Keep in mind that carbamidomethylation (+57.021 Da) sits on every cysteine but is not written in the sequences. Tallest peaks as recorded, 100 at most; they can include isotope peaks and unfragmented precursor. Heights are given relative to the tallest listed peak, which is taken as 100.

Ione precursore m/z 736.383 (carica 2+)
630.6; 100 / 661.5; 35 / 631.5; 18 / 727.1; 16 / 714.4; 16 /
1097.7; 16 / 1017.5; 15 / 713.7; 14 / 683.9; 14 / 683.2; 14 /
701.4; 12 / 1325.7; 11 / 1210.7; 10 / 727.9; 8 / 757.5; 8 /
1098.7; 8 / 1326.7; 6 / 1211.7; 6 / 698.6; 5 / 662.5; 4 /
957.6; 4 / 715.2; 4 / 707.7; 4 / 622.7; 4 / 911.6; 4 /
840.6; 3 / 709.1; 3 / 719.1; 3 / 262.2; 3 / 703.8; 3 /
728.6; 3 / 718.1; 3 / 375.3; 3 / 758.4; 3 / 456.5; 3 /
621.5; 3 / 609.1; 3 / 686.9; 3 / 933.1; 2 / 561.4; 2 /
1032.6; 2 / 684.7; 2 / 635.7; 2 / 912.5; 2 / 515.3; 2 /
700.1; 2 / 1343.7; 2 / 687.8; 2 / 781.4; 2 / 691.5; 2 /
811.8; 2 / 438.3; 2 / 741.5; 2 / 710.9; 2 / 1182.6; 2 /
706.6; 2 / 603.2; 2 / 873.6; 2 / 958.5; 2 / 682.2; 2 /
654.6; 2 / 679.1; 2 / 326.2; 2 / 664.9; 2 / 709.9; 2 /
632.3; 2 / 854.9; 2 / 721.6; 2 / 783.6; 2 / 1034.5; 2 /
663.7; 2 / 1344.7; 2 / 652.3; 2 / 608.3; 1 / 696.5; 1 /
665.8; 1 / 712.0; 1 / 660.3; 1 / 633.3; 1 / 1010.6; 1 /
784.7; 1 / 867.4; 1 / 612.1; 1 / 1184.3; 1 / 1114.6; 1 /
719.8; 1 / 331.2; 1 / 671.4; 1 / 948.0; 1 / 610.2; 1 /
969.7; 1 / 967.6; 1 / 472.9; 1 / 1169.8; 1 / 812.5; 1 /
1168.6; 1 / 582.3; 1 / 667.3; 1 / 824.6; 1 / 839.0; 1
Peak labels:
y(2): 262.2
y(3): 375.3
y(5): 561.4
y(9): 957.6
b(5): 515.3
b(7): 741.5
b(8): 840.6
b(9): 911.6
b(11): 1097.7
b(12): 1210.7
b(13): 1325.7
y(7)-NH3: 714.4
y(7)-NH3+i: 715.2
b(9)+i: 912.5
y(9)+i: 958.5
b(11)+i: 1098.7
b(12)+i: 1211.7
b(13)+i: 1326.7
Candidate peptides:
1) MAGVRPEVAGEIDK [99%]
Chemical formula: C62H106N18O21S | Bonds covered: 7 of 13 | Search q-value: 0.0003 | From protein: DUF8180 domain-containing protein (B2M23_08430, A0AAC9QTW2) | Residues: 37-50 | Organism: Eubacterium limosum | Observed mass: 1470.751 Da

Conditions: Sample species: Eubacterium limosum. Experimental condition: strain: ATCC 8486; material: cells; medium: defined medium with 50 mM proline betaine; treatment: growth substrate proline betaine. The protease here was trypsin. Source instrument: Orbitrap Fusion. Fragment masses are of low resolution, good to about 0.5 m/z.